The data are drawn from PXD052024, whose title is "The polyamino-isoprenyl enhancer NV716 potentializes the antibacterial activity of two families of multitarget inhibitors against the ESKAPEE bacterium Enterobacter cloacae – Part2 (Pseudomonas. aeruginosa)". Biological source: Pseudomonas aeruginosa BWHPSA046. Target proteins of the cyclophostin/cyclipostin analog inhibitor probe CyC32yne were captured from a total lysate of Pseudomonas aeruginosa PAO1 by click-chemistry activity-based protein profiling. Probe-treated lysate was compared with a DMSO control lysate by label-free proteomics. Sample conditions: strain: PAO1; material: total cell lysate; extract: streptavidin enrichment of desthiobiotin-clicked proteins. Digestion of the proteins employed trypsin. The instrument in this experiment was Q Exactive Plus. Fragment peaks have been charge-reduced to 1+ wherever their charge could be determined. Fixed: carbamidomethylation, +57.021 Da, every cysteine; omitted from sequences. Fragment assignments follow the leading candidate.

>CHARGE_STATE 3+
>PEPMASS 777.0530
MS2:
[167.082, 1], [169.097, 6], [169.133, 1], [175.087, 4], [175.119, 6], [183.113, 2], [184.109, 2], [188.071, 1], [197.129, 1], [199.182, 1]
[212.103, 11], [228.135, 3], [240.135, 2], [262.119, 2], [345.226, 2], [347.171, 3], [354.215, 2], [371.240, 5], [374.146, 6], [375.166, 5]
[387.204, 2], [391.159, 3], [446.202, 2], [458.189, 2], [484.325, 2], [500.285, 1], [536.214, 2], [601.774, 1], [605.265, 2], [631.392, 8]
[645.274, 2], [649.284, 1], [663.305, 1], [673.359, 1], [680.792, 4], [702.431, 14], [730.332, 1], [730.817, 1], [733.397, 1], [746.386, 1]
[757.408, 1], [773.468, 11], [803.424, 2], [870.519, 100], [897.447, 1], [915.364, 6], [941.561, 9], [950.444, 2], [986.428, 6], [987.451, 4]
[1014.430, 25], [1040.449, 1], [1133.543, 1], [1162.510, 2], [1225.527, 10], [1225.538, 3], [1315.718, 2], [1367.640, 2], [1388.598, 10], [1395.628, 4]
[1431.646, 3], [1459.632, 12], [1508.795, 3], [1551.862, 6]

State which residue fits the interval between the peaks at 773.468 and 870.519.
A residue mass of 97.053, that of proline (P), matches the observed gap of 97.051.

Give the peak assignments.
[(175.12, "y1"), (371.24, "y3"), (484.33, "y4"), (631.39, "y5"), (702.43, "y6"), (773.47, "y7"), (870.52, "y8"), (941.56, "y9"), (1315.72, "y12"), (605.27, "b5"), (915.36, "b7"), (458.19, "b7++"), (1014.43, "b8"), (1225.53, "b10"), (1388.60, "b11"), (1459.63, "b12"), (354.22, "y3-NH3"), (1395.63, "b12-CH4SO"), (1431.65, "a12"), (169.10, "int(AP)"), (169.13, "int(VP-CO)"), (184.11, "int(PN-CO)"), (197.13, "int(VP)"), (212.10, "int(PN)"), (240.14, "int(APA)"), (375.17, "int(PNY)"), (387.20, "int(PAAF)"), (446.20, "int(PNYA)"), (500.29, "int(PAAFI)")]

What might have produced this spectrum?
1) ADFDRYM[Oxidation]VPNYAPAAFIPVR	0.99

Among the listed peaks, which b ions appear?
b5, b7, b8, b10, b11 and b12.